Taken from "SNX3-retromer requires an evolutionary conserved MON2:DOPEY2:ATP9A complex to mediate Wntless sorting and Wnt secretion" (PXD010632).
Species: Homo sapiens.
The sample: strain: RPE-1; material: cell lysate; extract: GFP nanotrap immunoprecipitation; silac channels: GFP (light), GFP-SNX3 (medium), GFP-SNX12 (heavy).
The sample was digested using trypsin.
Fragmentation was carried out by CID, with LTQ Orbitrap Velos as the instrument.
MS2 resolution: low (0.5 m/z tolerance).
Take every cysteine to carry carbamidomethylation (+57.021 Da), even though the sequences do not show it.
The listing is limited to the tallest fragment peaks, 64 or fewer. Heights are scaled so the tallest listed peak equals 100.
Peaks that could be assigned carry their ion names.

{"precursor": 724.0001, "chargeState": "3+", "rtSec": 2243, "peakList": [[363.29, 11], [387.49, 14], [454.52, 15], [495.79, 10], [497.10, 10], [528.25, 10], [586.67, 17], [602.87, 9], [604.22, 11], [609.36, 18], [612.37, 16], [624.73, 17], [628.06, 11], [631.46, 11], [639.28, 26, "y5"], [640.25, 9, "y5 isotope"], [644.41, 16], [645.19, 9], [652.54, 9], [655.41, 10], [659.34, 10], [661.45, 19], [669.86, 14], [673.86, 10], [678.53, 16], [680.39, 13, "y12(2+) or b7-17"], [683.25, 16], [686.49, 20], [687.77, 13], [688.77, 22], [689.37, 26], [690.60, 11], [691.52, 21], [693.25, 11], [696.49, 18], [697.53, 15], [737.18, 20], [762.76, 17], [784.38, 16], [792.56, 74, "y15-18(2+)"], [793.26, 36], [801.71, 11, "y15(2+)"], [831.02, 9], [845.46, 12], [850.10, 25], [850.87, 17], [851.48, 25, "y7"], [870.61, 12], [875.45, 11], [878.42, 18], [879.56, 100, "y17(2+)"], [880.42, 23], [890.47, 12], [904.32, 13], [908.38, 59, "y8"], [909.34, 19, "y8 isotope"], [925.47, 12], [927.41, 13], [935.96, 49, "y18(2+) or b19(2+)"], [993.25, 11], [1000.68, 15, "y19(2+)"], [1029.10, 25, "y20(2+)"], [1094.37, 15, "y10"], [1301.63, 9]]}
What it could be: {"LGELGVQGGHQADGPDHDSDR(+10.01)": "99%"}
Mass error: +3.4 ppm
Share of listed intensity explained: 37%
Backbone bonds with an ion: 8 of 20
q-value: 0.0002
Protein: Microtubule cross-linking factor 1 (MTCL1, Q9Y4B5)
Protein's organism: Homo sapiens
Order not shown by the fragments: E3-L4, G5-V6, Q7-Q11, A12-D13, P15-D16, H17-R21